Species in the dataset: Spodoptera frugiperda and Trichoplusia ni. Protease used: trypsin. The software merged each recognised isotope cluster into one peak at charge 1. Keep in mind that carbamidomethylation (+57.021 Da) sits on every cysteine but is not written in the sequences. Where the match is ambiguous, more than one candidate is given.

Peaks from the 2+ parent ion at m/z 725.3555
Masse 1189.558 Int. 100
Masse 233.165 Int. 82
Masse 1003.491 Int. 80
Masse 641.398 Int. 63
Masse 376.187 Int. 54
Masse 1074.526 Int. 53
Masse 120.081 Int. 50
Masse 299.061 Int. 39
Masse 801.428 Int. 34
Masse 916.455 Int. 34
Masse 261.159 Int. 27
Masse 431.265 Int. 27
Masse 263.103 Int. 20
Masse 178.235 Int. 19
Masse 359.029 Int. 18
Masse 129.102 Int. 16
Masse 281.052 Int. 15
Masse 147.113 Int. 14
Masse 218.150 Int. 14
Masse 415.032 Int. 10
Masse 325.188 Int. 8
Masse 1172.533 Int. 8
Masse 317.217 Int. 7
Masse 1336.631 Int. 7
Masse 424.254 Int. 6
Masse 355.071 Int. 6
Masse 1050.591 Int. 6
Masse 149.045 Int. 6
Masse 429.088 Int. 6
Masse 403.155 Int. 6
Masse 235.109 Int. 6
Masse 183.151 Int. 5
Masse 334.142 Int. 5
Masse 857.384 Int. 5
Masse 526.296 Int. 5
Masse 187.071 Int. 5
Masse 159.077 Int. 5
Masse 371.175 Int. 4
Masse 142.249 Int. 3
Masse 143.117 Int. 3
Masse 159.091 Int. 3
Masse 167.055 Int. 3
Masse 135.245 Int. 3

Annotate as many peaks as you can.
m/z 120.081: imm F
m/z 129.102: y1-H2O
m/z 147.113: y1
m/z 159.077: internal AS
m/z 187.071: internal DA
m/z 218.150: y2
m/z 233.165: a2
m/z 235.109: internal FD-CO
m/z 261.159: b2
m/z 263.103: internal FD
m/z 317.217: y3
m/z 325.188: internal PIN
m/z 334.142: internal FDA
m/z 371.175: internal CPI
m/z 376.187: b3
m/z 424.254: internal PINV
m/z 431.265: y4
m/z 641.398: y6
m/z 801.428: y7
m/z 916.455: y8
m/z 1003.491: y9
m/z 1074.526: y10
m/z 1172.533: y11-NH3
m/z 1189.558: y11
m/z 1336.631: y12

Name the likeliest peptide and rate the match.
LFDASDCPINVAK
Conf.: 99%
Not ruled out: n/a